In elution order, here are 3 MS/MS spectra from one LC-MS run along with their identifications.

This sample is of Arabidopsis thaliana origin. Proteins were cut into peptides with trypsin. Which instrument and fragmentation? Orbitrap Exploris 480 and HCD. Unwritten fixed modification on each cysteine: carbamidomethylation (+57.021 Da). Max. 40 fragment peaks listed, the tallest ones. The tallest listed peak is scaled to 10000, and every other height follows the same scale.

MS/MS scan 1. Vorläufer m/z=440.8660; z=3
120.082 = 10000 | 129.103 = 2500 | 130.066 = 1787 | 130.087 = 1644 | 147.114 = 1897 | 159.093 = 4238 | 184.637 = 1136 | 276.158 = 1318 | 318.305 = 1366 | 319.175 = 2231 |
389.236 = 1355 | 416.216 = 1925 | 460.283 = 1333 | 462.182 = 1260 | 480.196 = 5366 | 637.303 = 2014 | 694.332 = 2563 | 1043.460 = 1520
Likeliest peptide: HGGGGGGFGGGGFGSR - fairly confident
Modified residues: none; Intensity explained: 52%; Residues the ladder does not order: H1-G7, G10-F13, G14-R16
Peak labels:
120.082 = 10000 [Imm-F] | 129.103 = 2500 [?] | 130.066 = 1787 [?] | 130.087 = 1644 [?] | 147.114 = 1897 [?] | 159.093 = 4238 [?] | 184.637 = 1136 [?] | 276.158 = 1318 [?] | 318.305 = 1366 [?] | 319.175 = 2231 [y3] |
389.236 = 1355 [?] | 416.216 = 1925 [?] | 460.283 = 1333 [?] | 462.182 = 1260 [b7-H2O] | 480.196 = 5366 [b7] | 637.303 = 2014 [y7] | 694.332 = 2563 [y8] | 1043.460 = 1520 [?]

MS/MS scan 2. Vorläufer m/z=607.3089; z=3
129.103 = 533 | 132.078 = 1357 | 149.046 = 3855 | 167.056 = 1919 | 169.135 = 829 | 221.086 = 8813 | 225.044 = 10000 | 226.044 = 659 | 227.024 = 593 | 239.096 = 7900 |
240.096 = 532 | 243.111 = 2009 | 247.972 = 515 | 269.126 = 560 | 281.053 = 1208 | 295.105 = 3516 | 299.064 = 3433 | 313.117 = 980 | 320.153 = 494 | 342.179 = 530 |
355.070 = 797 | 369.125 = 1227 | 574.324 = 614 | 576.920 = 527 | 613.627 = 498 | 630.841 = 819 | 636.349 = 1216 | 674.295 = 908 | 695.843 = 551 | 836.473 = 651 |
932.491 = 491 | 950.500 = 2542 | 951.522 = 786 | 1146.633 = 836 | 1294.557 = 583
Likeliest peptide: NQVAM[+15.9949]NPVNTVFDAKR - fairly confident
Modified residues: oxidation on M5; Intensity explained: 13%; Residues the ladder does not order: N1-Q2, A4-M5, P7-N9, T10-V11, F12-R16
Peak labels:
129.103 = 533 [?] | 132.078 = 1357 [?] | 149.046 = 3855 [?] | 167.056 = 1919 [?] | 169.135 = 829 [?] | 221.086 = 8813 [?] | 225.044 = 10000 [?] | 226.044 = 659 [?] | 227.024 = 593 [?] | 239.096 = 7900 [?] |
240.096 = 532 [?] | 243.111 = 2009 [b2] | 247.972 = 515 [?] | 269.126 = 560 [?] | 281.053 = 1208 [?] | 295.105 = 3516 [?] | 299.064 = 3433 [?] | 313.117 = 980 [?] | 320.153 = 494 [?] | 342.179 = 530 [b3] |
355.070 = 797 [?] | 369.125 = 1227 [?] | 574.324 = 614 [?] | 576.920 = 527 [?] | 613.627 = 498 [?] | 630.841 = 819 [y11²⁺] | 636.349 = 1216 [y5] | 674.295 = 908 [b6] | 695.843 = 551 [y12-NH3²⁺] | 836.473 = 651 [y7] |
932.491 = 491 [y8-H2O] | 950.500 = 2542 [?] | 951.522 = 786 [?] | 1146.633 = 836 [y10] | 1294.557 = 583 [?]

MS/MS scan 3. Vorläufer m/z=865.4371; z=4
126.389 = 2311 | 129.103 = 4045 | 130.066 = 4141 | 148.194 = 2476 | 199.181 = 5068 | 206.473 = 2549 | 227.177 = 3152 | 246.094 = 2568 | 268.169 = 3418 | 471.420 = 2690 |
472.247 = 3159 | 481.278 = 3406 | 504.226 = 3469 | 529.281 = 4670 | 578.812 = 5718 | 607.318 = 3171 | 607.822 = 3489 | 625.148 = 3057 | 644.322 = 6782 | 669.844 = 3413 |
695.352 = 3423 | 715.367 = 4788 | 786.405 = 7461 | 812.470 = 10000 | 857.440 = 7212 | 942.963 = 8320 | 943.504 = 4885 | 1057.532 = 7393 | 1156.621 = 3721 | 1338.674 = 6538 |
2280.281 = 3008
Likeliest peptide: RNVTDLIMNVGAGGGGGAPVAAAAPAAGGGAAAAPAAEEK - fairly confident
Modified residues: none; Intensity explained: 78%; Residues the ladder does not order: R1-I7, A12-A24, P25-A31, P35-K40
Peak labels:
126.389 = 2311 [?] | 129.103 = 4045 [y1-H2O] | 130.066 = 4141 [y2-NH3²⁺] | 148.194 = 2476 [?] | 199.181 = 5068 [LI-CO internal] | 206.473 = 2549 [?] | 227.177 = 3152 [LI internal] | 246.094 = 2568 [MN internal] | 268.169 = 3418 [APV internal] | 471.420 = 2690 [?] |
472.247 = 3159 [b8²⁺] | 481.278 = 3406 [PVAAAA internal] | 504.226 = 3469 [?] | 529.281 = 4670 [b9²⁺] | 578.812 = 5718 [b10²⁺] | 607.318 = 3171 [b11²⁺] | 607.822 = 3489 [b11²⁺ iso1] | 625.148 = 3057 [?] | 644.322 = 6782 [y6] | 669.844 = 3413 [y16²⁺] |
695.352 = 3423 [?] | 715.367 = 4788 [y7] | 786.405 = 7461 [y8] | 812.470 = 10000 [b7] | 857.440 = 7212 [y9] | 942.963 = 8320 [?] | 943.504 = 4885 [b8] | 1057.532 = 7393 [b9] | 1156.621 = 3721 [b10] | 1338.674 = 6538 [y16] |
2280.281 = 3008 [?]